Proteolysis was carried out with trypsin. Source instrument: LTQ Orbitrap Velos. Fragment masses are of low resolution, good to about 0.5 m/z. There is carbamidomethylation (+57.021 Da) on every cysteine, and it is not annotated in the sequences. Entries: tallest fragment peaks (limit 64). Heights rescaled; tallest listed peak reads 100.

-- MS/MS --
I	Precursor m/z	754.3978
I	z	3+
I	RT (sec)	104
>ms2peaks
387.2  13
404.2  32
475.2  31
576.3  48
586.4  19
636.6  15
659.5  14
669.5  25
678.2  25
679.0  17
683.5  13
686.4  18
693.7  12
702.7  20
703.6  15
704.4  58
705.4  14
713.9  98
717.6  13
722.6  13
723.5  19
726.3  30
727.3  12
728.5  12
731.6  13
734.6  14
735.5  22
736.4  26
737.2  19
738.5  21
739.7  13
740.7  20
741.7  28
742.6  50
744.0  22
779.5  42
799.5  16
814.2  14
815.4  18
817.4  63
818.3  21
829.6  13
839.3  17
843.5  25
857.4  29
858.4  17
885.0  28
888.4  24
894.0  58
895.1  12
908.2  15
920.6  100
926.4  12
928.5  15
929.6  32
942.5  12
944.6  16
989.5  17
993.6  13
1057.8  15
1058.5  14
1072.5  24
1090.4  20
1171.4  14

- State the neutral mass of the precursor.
  2260.172 Da, calculated as (m/z − 1.00728) × 3.

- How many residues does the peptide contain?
  It contains 21 residues.

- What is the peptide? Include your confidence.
  - VSLEESVLSQVTTAIQTAQEK (99%)

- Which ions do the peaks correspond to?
  m/z 404.2: y_3
m/z 475.2: y_4
m/z 576.3: y_5
m/z 704.4: y_6
m/z 817.4: y_7
m/z 888.4: y_8
m/z 989.5: y_9
m/z 1090.4: y_10
m/z 659.5: y_12^2+
m/z 857.4: b_8
m/z 1072.5: b_10
m/z 779.5: b_15^2+
m/z 894.0: b_17^2+
m/z 929.6: b_18^2+
m/z 993.6: b_19^2+
m/z 1058.5: b_20^2+
m/z 387.2: y_3-NH3
m/z 926.4: b_9-H2O
m/z 713.9: b_14-H2O^2+
m/z 920.6: b_18-H2O^2+
m/z 586.4: b_11^2+ or y_11-H2O^2+
m/z 843.5: b_16^2+ or y_16-H2O^2+
m/z 705.4: y_6 isotope
m/z 818.3: y_7 isotope
m/z 858.4: b_8 isotope